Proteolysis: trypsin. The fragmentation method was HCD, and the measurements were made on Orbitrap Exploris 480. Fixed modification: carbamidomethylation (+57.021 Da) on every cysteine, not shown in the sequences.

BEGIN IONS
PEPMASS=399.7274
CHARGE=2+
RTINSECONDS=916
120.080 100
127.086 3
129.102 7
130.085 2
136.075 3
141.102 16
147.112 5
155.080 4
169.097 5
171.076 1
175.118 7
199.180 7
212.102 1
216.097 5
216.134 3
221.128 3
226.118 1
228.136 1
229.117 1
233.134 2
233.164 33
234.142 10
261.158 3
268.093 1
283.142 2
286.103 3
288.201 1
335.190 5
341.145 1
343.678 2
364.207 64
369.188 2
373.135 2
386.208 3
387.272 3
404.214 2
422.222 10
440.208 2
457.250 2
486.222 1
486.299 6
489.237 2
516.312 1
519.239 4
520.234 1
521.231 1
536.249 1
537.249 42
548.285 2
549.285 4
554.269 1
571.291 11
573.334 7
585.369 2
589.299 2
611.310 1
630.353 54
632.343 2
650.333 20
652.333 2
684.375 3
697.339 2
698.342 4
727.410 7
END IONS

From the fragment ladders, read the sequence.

The 2+ precursor ion, m/z 399.7274, has neutral mass 797.440 Da.

y ions, from the C-terminus, starting at water plus a proton (19.018):
y1 175.118: +156.100 = R
y2 288.201: +113.083 = L/I
y3 387.272: +99.071 = V
y4 516.312: +129.040 = E
y5 573.334: +57.022 = G
y6 630.353: +57.019 = G
y7 727.410: +97.057 = P
Last y -> MH+ (whole peptide): 71.04 = A

b ladder as read from the N-terminus, with a proton (1.007) as the base:
b2 169.097: +168.090 = maybe A + P; order not shown
b3 226.118: +57.021 = G
b4 283.142: +57.024 = G

So the match is APGGEVIR, and its mass works out to 797.440 Da. The masses do not tell L from I, so that choice is not read from the ladders.

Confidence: very high
Assignments: 364.207 y7^2; 630.353 y6; 141.102 a2; 175.118 y1; 573.334 y5; 727.410 y7; 169.097 b2; 387.272 y3; 283.142 b4; 226.118 b3; 341.145 int. PGGE; 516.312 y4; 212.102 int. PGG; 288.201 y2